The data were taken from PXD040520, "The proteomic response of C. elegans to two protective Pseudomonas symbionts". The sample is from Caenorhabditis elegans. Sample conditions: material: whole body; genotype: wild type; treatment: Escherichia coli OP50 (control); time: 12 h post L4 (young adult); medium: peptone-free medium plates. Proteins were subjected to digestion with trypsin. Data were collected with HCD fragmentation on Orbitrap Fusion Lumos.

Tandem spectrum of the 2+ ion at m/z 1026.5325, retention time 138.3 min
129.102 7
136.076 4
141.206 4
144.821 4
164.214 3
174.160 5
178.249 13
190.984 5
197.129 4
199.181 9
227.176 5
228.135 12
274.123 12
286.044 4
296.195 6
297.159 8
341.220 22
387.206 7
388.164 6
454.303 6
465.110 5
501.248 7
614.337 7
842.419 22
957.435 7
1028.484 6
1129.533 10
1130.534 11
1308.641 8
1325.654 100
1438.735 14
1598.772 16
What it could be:
#1 ILNLC[+57.0215]LPVTADYNQVYR [99%]
Modifications: carbamidomethylation on C5
Chemical formula: C92H146N24O27S
Theoretical neutral mass: 2051.0510 Da
Precursor mass error: -0.3 ppm
Explained intensity: 78%
Cleavages seen: 8 of 16
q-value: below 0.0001
Protein match: Protein transport protein Sec24C (sec-24.1, Q19371)
Location: 853-869
Species: Caenorhabditis elegans
Neutral mass: 2051.050 Da
Order not fixed by the main ion series: P7-V8, A10-D11, Y12-R17
Fragment annotation: 842.419 [y6]; 1028.484 [y8]; 1129.533 [y9]; 1325.654 [y11]; 1438.735 [y12]; 1598.772 [y13]; 227.176 [b2]; 341.220 [b3]; 454.303 [b4]; 614.337 [b5]; 199.181 [a2]; 197.129 [internal PV]; 228.135 [internal LN]; 274.123 [internal LC[+57.0215]]; 387.206 [internal LC[+57.0215]L]; 388.164 [internal NLC[+57.0215]]; 501.248 [internal LNLC[+57.0215]]; 136.076 [Y immonium]; 1130.534 [y9+i]